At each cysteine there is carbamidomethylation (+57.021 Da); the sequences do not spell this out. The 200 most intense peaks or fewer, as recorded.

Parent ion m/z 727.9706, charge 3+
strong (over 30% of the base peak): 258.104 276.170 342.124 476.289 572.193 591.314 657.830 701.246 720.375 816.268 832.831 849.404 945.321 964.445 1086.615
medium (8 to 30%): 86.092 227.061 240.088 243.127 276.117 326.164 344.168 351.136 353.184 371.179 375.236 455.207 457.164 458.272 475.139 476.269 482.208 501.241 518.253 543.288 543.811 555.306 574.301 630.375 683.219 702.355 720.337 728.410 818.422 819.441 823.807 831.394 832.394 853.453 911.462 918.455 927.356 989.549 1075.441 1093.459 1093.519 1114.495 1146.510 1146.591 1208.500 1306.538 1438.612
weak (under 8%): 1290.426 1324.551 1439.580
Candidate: SSTLEPEDDDEDEEDTVTR, very strong, 99%
Modified residues: none
Calculated mass: 2180.8717 Da
Precursor error: +8.4 ppm
Share of listed intensity explained: 35%
Bonds covered: 10 of 18
Protein: Protein eva-1 homolog B (EVA1B, Q9NVM1)
Taxon: Homo sapiens
Annotation:
964.445  y8
591.314  y5
476.289  y4
276.170  y2
832.831  y14^2
258.104  b3-18
849.404  y7
276.117  b3
518.253  b5
831.394  y7-18
702.355  y6-18
375.236  y3
823.807  y14-18^2
1093.459  y9
458.272  y4-18
1208.500  y10
1075.441  y9-18

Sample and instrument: Organism of origin: Homo sapiens. Enzymatic digestion was performed using trypsin. The peptides were measured on TripleTOF 5600.